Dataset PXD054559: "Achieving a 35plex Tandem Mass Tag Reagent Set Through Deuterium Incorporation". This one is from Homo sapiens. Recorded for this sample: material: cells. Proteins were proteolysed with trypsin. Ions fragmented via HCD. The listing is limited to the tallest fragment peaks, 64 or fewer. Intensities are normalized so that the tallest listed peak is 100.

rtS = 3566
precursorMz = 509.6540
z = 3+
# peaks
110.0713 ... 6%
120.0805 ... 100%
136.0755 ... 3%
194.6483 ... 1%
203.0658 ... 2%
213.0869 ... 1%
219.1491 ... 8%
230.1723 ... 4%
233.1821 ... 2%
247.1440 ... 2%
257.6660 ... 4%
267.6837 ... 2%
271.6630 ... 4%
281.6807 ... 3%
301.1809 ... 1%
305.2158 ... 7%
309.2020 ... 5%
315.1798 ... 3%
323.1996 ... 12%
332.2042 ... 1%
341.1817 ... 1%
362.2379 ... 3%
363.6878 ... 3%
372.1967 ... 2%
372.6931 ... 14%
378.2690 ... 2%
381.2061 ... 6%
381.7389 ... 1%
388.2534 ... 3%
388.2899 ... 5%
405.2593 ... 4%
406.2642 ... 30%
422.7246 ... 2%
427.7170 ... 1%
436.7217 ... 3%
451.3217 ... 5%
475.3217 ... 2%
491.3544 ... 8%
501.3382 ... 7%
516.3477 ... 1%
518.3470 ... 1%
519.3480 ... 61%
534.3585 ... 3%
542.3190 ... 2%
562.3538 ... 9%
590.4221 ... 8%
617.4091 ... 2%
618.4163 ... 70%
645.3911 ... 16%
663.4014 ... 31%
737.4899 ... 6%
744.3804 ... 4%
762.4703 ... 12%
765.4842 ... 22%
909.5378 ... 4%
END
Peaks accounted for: 451.3217 y1, 534.3585 y2, 267.6837 y2++, 663.4014 y3, 332.2042 y3++, 762.4703 y4, 381.7389 y4++, 909.5378 y5, 406.2642 b1, 519.3480 b2, 618.4163 b3, 765.4842 b4, 516.3477 y2-H2O, 645.3911 y3-H2O, 323.1996 y3-H2O++, 501.3382 b2-H2O, 378.2690 a1, 491.3544 a2, 590.4221 a3, 737.4899 a4, 213.0869 ET[Dehydrated] internal, 219.1491 VF-CO internal, 247.1440 VF internal, 120.0805 immonium F, 305.2158 intact tag
Peptide call: [TMTpro]-TIVFVET[Dehydrated]K[TMTpro] (0.70); or [TMTpro]-TLVFVET[Dehydrated]K[TMTpro] (0.20)
The I/L forms fit the peaks equally well.
Neutral mass: 1525.940 Da